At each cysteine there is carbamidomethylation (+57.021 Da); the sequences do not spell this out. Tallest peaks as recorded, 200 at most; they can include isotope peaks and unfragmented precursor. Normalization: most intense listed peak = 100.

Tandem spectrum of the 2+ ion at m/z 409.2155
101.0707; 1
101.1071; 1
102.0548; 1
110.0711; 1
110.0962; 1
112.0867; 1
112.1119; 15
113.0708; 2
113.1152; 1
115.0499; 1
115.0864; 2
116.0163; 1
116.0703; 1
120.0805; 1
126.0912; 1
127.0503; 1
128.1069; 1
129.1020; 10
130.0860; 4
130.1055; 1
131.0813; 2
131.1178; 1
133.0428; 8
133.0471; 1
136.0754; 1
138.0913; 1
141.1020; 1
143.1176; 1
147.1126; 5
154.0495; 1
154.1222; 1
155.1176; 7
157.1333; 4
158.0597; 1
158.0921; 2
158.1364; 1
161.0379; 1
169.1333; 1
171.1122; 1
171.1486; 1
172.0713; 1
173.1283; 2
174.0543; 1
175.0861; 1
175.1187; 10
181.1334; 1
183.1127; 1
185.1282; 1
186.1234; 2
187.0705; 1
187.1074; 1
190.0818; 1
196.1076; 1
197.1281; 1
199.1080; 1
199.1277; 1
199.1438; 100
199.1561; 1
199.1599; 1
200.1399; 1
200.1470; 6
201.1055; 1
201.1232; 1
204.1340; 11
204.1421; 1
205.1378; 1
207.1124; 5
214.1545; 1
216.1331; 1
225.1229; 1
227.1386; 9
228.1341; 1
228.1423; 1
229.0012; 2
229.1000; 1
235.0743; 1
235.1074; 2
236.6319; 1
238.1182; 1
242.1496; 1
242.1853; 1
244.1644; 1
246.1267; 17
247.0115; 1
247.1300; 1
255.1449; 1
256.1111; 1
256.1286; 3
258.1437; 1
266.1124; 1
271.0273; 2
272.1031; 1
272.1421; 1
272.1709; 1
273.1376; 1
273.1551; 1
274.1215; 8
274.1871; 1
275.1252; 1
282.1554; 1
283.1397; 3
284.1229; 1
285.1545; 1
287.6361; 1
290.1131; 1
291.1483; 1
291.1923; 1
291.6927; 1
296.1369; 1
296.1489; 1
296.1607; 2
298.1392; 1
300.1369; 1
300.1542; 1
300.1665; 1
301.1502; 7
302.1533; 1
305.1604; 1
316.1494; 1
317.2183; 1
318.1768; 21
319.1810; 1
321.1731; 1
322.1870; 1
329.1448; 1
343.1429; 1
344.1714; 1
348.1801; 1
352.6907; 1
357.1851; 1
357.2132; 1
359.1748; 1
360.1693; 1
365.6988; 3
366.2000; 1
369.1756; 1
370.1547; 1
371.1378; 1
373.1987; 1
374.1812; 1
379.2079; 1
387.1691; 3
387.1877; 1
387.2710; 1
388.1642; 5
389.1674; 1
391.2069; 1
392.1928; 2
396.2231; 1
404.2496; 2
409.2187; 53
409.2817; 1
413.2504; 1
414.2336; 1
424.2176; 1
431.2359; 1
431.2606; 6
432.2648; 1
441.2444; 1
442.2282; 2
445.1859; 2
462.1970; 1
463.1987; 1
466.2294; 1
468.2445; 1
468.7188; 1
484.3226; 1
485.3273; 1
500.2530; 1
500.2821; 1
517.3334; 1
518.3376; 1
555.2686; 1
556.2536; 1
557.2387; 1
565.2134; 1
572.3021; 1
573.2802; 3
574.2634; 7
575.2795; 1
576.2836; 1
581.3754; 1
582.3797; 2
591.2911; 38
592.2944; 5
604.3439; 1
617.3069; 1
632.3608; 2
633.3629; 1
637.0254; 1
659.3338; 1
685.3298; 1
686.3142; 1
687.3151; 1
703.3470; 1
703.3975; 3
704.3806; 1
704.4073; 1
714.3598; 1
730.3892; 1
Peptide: [Delta:H(2)C(2)]-SICINGK
Confidence: 70%
Precursor neutral mass: 816.416 Da
Peak annotations:
* 147.1126 = y1
* 204.1340 = y2
* 318.1768 = y3
* 431.2606 = y4
* 216.1331 = y4++
* 591.2911 = y5
* 296.1489 = y5++
* 704.3806 = y6
* 352.6907 = y6++
* 227.1386 = b2
* 387.1691 = b3
* 500.2530 = b4
* 129.1020 = y1-H2O
* 130.0860 = y1-NH3
* 186.1234 = y2-H2O
* 187.1074 = y2-NH3
* 300.1665 = y3-H2O
* 301.1502 = y3-NH3
* 413.2504 = y4-H2O
* 414.2336 = y4-NH3
* 574.2634 = y5-NH3
* 287.6361 = y5-NH3++
* 199.1438 = a2
* 359.1748 = a3
* 172.0713 = internal NG
* 200.1399 = internal IN-CO
* 228.1341 = internal IN
* 246.1267 = internal IC-CO
* 274.1215 = internal IC
* 285.1545 = internal ING
* 388.1642 = internal CIN
* 445.1859 = internal CING
* 101.1071 = imm. K
* 133.0428 = imm. C(cam)
* 130.1055 = y1-H2O isotope
* 205.1378 = y2 isotope
* 228.1423 = b2 isotope
* 247.1300 = internal IC-CO isotope
* 275.1252 = internal IC isotope
* 302.1533 = y3-NH3 isotope
* 319.1810 = y3 isotope
* 389.1674 = internal CIN isotope
* 432.2648 = y4 isotope
* 592.2944 = y5 isotope

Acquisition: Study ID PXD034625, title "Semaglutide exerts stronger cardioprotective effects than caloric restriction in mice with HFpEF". Source species: Mus musculus. Proteins from plasma digested with trypsin, peptides fractionated offline (Dionex Ultimate 3000), separated by Easy-nLC 1200 and measured on Orbitrap Exploris 480 or Q Exactive HF; DDA library runs, DIA for samples. The sample: material: blood plasma. Protease: trypsin. Peptides were fragmented with HCD.